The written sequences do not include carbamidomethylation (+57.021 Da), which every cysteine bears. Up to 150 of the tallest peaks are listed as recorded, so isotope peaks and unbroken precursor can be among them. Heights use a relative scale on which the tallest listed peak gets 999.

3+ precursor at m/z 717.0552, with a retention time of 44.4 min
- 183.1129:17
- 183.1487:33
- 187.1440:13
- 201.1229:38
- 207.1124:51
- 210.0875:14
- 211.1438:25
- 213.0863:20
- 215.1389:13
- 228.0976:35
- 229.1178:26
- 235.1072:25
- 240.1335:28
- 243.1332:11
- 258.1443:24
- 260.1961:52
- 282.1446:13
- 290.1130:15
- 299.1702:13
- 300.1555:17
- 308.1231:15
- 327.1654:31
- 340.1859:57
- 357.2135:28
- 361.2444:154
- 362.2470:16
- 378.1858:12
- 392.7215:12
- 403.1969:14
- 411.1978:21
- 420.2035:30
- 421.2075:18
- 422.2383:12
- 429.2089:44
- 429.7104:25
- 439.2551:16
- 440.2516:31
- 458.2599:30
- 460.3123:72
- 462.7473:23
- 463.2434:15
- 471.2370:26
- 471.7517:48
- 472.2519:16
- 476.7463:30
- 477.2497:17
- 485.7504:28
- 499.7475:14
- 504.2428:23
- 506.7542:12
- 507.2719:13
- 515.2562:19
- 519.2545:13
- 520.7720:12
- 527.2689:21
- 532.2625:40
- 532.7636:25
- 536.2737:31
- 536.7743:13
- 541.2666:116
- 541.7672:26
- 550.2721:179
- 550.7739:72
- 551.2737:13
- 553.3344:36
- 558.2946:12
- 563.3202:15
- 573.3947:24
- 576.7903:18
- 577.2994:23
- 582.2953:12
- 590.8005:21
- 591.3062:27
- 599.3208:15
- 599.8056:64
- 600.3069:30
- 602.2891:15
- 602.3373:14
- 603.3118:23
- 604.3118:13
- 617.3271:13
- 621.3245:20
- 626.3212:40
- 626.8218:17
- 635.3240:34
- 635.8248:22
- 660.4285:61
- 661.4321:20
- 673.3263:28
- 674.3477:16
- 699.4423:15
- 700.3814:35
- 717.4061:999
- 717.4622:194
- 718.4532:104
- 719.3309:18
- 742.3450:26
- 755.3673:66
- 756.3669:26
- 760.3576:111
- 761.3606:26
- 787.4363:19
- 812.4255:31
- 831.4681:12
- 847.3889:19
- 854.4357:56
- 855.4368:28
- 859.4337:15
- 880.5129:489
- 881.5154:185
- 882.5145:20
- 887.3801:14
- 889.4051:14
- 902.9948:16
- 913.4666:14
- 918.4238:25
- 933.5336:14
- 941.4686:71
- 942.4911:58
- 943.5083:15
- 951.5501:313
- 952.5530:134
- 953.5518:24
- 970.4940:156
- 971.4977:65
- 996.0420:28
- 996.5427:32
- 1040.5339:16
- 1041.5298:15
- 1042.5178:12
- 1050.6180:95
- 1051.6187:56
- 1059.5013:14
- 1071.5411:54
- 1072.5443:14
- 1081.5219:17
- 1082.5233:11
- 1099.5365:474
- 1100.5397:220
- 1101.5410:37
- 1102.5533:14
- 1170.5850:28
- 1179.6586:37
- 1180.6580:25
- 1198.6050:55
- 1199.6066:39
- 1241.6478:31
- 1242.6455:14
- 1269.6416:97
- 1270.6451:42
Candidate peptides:
* GTSVGRDSPLEVAYGSLVTIK: 99%
Modifications: none
Formula: C94H157N25O32
Calculated mass: 2148.1426 Da
Precursor mass error: +0.5 ppm
Share of listed intensity explained: 64%
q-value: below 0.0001
Protein's organism: Chaetomium thermophilum
Peak assignments: 260.1961 -> y2 | 361.2444 -> y3 | 460.3123 -> y4 | 573.3947 -> y5 | 660.4285 -> y6 | 880.5129 -> y8 | 951.5501 -> y9 | 1050.6180 -> y10 | 1179.6586 -> y11 | 902.9948 -> y17++ | 996.0420 -> y19++ | 558.2946 -> b6 | 673.3263 -> b7 | 760.3576 -> b8 | 429.2089 -> b9++ | 970.4940 -> b10 | 485.7504 -> b10++ | 1099.5365 -> b11 | 550.2721 -> b11++ | 1198.6050 -> b12 | 599.8056 -> b12++ | 1269.6416 -> b13 | 635.3240 -> b13++ | 699.4423 -> y7-H2O | 933.5336 -> y9-H2O | 228.0976 -> b3-H2O | 327.1654 -> b4-H2O | 541.2666 -> b6-NH3 | 742.3450 -> b8-H2O | 420.2035 -> b9-H2O++ | 476.7463 -> b10-H2O++ | 1081.5219 -> b11-H2O | 590.8005 -> b12-H2O++ | 626.3212 -> b13-H2O++ | 1071.5411 -> a11 | 1241.6478 -> a13 | 183.1129 -> int SL-H2O | 183.1487 -> int PL-CO | 187.1440 -> int TI-CO | 201.1229 -> int SL | 207.1124 -> int AY-CO | 211.1438 -> int PL | 215.1389 -> int TI | 229.1178 -> int EV | 235.1072 -> int AY | 240.1335 -> int GSL-H2O | 243.1332 -> int LE | 258.1443 -> int GSL | 282.1446 -> int EVA-H2O | 290.1130 -> int YGS-H2O | 300.1555 -> int EVA | 308.1231 -> int YGS | 340.1859 -> int PLE | 357.2135 -> int GSLV | 421.2075 -> int YGSL | 439.2551 -> int PLEV | 362.2470 -> y3 isotope | 429.7104 -> b9++ isotope | 477.2497 -> b10-H2O++ isotope | 550.7739 -> b11++ isotope | 551.2737 -> b11++ 2nd isotope | 591.3062 -> b12-H2O++ isotope | 600.3069 -> b12++ isotope | 626.8218 -> b13-H2O++ isotope | 635.8248 -> b13++ isotope | 661.4321 -> y6 isotope | 761.3606 -> b8 isotope | 881.5154 -> y8 isotope | 882.5145 -> y8 2nd isotope | 952.5530 -> y9 isotope | 953.5518 -> y9 2nd isotope | 971.4977 -> b10 isotope | 996.5427 -> y19++ isotope | 1051.6187 -> y10 isotope | 1072.5443 -> a11 isotope | 1082.5233 -> b11-H2O isotope | 1100.5397 -> b11 isotope | 1101.5410 -> b11 2nd isotope | 1180.6580 -> y11 isotope | 1199.6066 -> b12 isotope | 1242.6455 -> a13 isotope | 1270.6451 -> b13 isotope
Likely also present: DQNGETQIYAIAQSAEDAAR/3 at m/z 717.67, with 719.3309 -> y7 | 847.3889 -> y8 | 918.4238 -> y9 | 1102.5533 -> y11

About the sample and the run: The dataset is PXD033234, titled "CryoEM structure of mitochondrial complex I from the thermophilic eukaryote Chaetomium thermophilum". Source species: Thermochaetoides thermophila. Experimental condition: material: purified mitochondrial complex I. Proteins were digested with trypsin. The measurements used Orbitrap Fusion Lumos as the mass spectrometer and HCD for fragmentation.